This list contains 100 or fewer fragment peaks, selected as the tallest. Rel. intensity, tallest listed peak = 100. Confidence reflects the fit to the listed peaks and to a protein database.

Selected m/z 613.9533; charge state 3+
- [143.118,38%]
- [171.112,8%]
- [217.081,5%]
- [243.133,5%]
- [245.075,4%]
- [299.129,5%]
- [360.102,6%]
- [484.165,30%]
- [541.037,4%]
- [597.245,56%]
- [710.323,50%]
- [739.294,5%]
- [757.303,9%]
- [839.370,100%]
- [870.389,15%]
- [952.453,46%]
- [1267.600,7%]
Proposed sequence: GLGTDEDSLIEIIC[+119.0041]SR, 40% or none of these, 60%
Precursor neutral mass: 1838.838 Da
Peak identities:
ion	m/z
y3	484.165
y4	597.245
y4 2+	299.129
y5	710.323
y6	839.370
y7	952.453
y10	1267.600
b2	171.112
b8-H2O	757.303
b9-H2O	870.389
a2	143.118
TD internal	217.081
IE internal	243.133
DE internal	245.075
DED internal	360.102

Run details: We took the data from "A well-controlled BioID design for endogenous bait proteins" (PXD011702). The sample originates from Homo sapiens. The sample: strain: HCT116; material: cells; treatment: doxorubicin and biotin; dose: doxorubicin 1 µM; biotin 50 µM; time: 24 h; medium: McCoy's 5A with dialyzed FBS; extract: streptavidin enrichment of biotinylated proteins. Protein digestion was performed with trypsin. What were the spectra measured on? Q Exactive. Note that fragments of known charge are reported as if singly charged.